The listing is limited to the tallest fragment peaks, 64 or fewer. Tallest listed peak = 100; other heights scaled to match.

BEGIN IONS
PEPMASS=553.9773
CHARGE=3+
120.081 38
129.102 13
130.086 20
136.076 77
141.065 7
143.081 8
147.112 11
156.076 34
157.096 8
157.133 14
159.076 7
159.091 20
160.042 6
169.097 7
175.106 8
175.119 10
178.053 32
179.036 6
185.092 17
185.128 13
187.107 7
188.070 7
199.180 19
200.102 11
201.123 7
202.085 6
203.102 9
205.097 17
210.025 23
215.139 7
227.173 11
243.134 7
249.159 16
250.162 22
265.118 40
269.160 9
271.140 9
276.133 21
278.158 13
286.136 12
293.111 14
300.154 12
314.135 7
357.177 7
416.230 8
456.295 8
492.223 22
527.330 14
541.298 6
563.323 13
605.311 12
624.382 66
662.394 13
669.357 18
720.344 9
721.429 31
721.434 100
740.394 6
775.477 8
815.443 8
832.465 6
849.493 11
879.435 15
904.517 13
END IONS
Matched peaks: y_7 (721.43), y_6 (624.38), b_7 (669.36), a_2 (157.13), y_5 (527.33), b_2 (185.13), b_3 (300.15), y_8 (849.49), y_1 (175.12), int(AAQ) (271.14), y_4 (456.30), int(ADVA) (357.18), y_8-NH3 (832.47), b_6 (541.30), b_8 (740.39)
Proposed peptide: LADVAAQAAQPPALAPR (near certain, 99%)
Formula: C73H122N22O22
Bonds covered: 11 of 16
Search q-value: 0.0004

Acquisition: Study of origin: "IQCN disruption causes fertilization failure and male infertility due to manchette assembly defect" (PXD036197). Derived from Mus musculus. The study examines how loss of the IQ-motif protein IQCN causes sperm head defects and fertilization failure. Calmodulin was immunoprecipitated from testes of wild-type and Iqcn knockout mice (two per group) and co-precipitated proteins were quantified label-free by LC-MS to find calmodulin-binding proteins altered by IQCN loss. Sample details: strain: C57BL/6J; material: testis; time: 8 weeks of age; extract: calmodulin immunoprecipitation eluate. Digestion: trypsin. Mass spectrometer used: Q Exactive HF. Where isotope peaks gave a fragment's charge, it was converted to its singly charged m/z.